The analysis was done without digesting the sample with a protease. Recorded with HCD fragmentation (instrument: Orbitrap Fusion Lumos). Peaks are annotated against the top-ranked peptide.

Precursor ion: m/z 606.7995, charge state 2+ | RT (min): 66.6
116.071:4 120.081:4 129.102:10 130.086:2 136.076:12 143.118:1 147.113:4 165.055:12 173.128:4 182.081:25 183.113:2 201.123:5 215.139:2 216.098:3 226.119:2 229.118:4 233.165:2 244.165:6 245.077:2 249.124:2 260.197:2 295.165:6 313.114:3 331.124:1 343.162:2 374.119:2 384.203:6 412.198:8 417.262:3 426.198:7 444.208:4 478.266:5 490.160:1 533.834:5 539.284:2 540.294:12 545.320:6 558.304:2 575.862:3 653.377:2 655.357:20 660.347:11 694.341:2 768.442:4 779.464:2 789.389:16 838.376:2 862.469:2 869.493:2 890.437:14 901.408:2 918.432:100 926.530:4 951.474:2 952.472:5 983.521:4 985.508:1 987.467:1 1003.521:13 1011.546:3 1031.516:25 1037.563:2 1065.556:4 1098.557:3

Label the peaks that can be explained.
182.081 → y1
295.165 → y2
417.262 → b3
545.320 → b4
660.347 → b5
789.389 → b6
918.432 → b7
1031.516 → b8
901.408 → b7-NH3
890.437 → a7
1003.521 → a8
245.077 → internal-DE
374.119 → internal-DEE
120.081 → immonium F
136.076 → immonium Y

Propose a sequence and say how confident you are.
RLFQDEEIY
Estimated confidence: 0.99
Competing matches: none in contention

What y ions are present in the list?
y1 and y2.

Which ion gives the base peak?
At m/z 918.432 the ion is b7, which denotes the first 7 residues (RLFQDEE), charge 1+.

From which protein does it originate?
DDB1- and CUL4-associated factor 15 (DCAF15, Q66K64), residues 127 to 135.

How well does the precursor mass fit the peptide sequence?
With a calculated m/z of 606.7984, the error comes to +1.8 ppm.